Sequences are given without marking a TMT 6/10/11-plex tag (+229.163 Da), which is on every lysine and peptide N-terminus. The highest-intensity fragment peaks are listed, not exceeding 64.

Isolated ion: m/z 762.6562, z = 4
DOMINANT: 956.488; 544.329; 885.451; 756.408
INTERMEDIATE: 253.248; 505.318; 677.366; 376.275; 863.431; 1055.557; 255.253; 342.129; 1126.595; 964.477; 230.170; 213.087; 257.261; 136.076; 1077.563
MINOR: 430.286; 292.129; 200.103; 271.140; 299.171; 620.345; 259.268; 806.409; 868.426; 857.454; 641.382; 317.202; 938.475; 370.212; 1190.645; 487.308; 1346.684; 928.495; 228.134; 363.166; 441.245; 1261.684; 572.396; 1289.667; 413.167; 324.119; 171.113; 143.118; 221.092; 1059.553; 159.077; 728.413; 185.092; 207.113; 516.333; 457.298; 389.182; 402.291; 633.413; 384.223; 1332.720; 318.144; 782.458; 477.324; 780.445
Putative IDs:
- SINPDEAVAYGAAVQAAILTGEGDEK (confidence 0.99)
Chemical formula: C127[13C]8H217N31[15N]2O46
Theoretical neutral mass: 3046.5865 Da
Explained intensity: 87%
Neutral mass: 3046.596 Da
Order not shown by the fragments: A12-Q15
Ion assignments: 376.275 (y1); 505.318 (y2); 620.345 (y3); 677.366 (y4); 806.409 (y5); 863.431 (y6); 964.477 (y7); 1077.563 (y8); 1190.645 (y9); 1261.684 (y10); 1332.720 (y11); 317.202 (b1); 430.286 (b2); 544.329 (b3); 641.382 (b4); 756.408 (b5); 885.451 (b6); 956.488 (b7); 1055.557 (b8); 1126.595 (b9); 1289.667 (b10); 1346.684 (b11); 487.308 (y2-H2O); 1059.553 (y8-H2O); 868.426 (b6-NH3); 938.475 (b7-H2O); 402.291 (a2); 516.333 (a3); 728.413 (a5); 857.454 (a6); 928.495 (a7); 143.118 (internal AV-CO); 159.077 (internal TG); 171.113 (internal AV); 185.092 (internal PD-CO); 200.103 (internal QA); 213.087 (internal PD); 221.092 (internal YG); 228.134 (internal IN); 271.140 (internal QAA); 292.129 (internal AYG); 299.171 (internal AVQ); 324.119 (internal PDE-H2O); 342.129 (internal PDE); 363.166 (internal AYGA); 384.223 (internal QAAI); 413.167 (internal PDEA); 136.076 (imm(Y)); 230.170 (tag ion)

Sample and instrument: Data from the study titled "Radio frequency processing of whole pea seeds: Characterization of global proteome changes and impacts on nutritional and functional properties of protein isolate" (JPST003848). The material is from Lathyrus oleraceus subsp. oleraceus. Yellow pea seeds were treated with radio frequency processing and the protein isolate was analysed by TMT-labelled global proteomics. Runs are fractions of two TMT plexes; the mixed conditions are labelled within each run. Protein isolate from pea seeds, TMT labelling, fractionation into 8 fractions per plex, LC-MS/MS on Q Exactive. Sample details: material: seed protein isolate. Proteins were subjected to digestion with trypsin. Acquisition was done on Q Exactive.